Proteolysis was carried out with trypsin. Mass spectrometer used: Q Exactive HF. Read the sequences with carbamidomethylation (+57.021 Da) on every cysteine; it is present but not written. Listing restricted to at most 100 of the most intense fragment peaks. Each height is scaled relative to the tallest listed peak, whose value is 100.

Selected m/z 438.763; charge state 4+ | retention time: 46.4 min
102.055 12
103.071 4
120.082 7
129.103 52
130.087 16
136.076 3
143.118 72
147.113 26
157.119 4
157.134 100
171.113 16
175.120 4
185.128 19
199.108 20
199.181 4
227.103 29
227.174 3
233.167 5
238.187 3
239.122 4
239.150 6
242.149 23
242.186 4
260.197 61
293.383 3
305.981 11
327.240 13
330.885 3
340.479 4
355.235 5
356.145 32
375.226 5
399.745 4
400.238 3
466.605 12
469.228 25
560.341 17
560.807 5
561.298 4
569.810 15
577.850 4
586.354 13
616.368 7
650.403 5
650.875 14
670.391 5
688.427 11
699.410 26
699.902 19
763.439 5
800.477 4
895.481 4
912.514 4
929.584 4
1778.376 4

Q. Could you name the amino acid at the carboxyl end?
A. Lysine, i.e. K.

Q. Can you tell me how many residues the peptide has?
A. Residues: 16.

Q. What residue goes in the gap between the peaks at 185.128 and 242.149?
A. Measured gap 57.021 versus residue mass 57.021: a match to glycine (G).

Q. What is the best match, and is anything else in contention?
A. {"AIGLPEELIQKGKDIK": "99%"}

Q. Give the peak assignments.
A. 102.06: Imm-E, 129.10: y1-H2O+, 130.09: y1-NH3+, 143.12: int(IG-CO), 147.11: y1+, 157.13: a2+, 171.11: int(IG), 185.13: b2+, 199.11: int(PE-CO), 199.18: int(LI-CO), 227.10: int(PE), 227.17: int(LI), 242.15: b3+, 242.19: y2-H2O+, 260.20: y2+, 327.24: a4+, 355.24: b4+, 356.15: int(PEE), 375.23: y3+, 399.75: y7-H2O++, 400.24: y7-NH3++, 466.61: y12+++, 469.23: int(LPEE), 560.34: y5+, 577.85: y10-NH3++, 586.35: y10++, 616.37: b12-H2O++, 650.88: y11++, 688.43: y6+, 699.41: y12++, 929.58: y8+

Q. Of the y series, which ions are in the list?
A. y1, y2, y3, y5, y6, y8, y10, y11 and y12.

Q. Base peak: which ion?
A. Identity of m/z 157.134: a2+ - the first 2 residues (AI), charge 1+, minus CO.

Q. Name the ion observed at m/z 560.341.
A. Assignment for m/z 560.341: y5+, i.e. the last 5 residues (GKDIK), charge 1+.

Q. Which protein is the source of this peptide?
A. Fatty acid-binding protein, liver (FABP1, P07148), residues 21 to 36.